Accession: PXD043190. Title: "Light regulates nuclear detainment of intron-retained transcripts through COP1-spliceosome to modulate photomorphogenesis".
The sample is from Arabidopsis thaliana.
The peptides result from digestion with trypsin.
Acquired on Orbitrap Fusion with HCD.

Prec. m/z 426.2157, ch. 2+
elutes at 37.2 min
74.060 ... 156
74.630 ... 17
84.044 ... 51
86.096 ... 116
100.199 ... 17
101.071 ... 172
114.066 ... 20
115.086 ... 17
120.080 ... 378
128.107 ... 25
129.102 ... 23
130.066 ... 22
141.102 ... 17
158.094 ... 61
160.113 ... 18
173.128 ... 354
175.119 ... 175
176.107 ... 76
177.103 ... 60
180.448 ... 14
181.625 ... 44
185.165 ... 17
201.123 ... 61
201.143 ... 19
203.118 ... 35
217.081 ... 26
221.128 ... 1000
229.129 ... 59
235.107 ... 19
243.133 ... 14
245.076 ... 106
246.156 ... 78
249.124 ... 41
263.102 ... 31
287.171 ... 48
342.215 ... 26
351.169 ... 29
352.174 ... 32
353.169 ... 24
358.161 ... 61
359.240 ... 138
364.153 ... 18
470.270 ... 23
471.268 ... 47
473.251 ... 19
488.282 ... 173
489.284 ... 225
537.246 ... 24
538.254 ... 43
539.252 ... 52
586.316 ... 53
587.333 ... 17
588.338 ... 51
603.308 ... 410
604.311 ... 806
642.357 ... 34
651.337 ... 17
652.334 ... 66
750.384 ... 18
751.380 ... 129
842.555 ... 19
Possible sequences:
#1 TFDELAR: 99%
PTMs: none; Elemental formula: C37H58N10O13; Error: -1.9 ppm; Share of listed intensity explained: 54%; Cleavages seen: 6 of 6; Observed mass: 850.417 Da
Fragment matches:
74.060	a1
84.044	imm. E-H2O
86.096	imm. L/I
120.080	imm. F
158.094	y1-NH3
175.119	y1
217.081	internal DE-CO
221.128	a2
229.129	y2-NH3
235.107	internal FD-CO
243.133	internal EL
245.076	internal DE
246.156	y2
249.124	b2
263.102	internal FD
342.215	y3-NH3
358.161	internal DEL
359.240	y3
364.153	b3
470.270	y4-H2O
488.282	y4
603.308	y5
750.384	y6